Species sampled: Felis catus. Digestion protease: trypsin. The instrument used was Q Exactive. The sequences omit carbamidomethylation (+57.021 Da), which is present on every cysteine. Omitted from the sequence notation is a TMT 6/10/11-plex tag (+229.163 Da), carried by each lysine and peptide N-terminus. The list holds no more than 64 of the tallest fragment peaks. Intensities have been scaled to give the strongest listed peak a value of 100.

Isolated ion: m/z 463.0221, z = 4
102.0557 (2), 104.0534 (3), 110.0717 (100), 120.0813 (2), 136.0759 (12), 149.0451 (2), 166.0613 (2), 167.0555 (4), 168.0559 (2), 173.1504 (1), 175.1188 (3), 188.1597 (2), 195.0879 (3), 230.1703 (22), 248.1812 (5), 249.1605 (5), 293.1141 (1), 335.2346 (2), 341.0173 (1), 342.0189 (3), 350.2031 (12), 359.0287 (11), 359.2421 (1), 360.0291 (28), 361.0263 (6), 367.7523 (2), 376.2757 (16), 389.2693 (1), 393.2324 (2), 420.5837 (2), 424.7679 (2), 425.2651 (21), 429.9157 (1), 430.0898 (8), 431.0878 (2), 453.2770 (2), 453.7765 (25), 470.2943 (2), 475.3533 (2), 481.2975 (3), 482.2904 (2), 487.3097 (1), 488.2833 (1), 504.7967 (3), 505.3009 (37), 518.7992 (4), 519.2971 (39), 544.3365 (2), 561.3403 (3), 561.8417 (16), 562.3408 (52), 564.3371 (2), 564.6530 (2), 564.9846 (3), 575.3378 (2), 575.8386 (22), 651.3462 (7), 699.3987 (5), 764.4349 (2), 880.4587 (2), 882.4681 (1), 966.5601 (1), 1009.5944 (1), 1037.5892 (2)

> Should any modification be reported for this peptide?
No, nothing to report.

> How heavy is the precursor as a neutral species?
1848.059 Da, which is the difference m/z − 1.00728 multiplied by 4.

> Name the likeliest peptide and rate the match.
  FKDGMLHGEK (confidence 0.99)

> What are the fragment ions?
102.0557 -> immonium E, 104.0534 -> immonium M, 110.0717 -> immonium H, 120.0813 -> immonium F, 195.0879 -> HG internal, 230.1703 -> intact tag, 350.2031 -> y4^2+, 367.7523 -> b2^2+, 376.2757 -> y1, 425.2651 -> b3^2+, 429.9157 -> b7^3+, 453.7765 -> b4^2+, 487.3097 -> y2-H2O, 519.2971 -> b5^2+, 562.3408 -> y3, 575.8386 -> b6^2+, 699.3987 -> y4, 1009.5944 -> a5, 1037.5892 -> b5

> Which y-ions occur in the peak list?
y1, y3 and y4.

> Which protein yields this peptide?
Beta-2-glycoprotein 1 (APOH, A0ABI7X0V5), residues 286 to 295.

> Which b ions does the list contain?
b2, b3, b4, b5, b6 and b7.

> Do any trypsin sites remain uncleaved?
Total missed: 1 (after K2).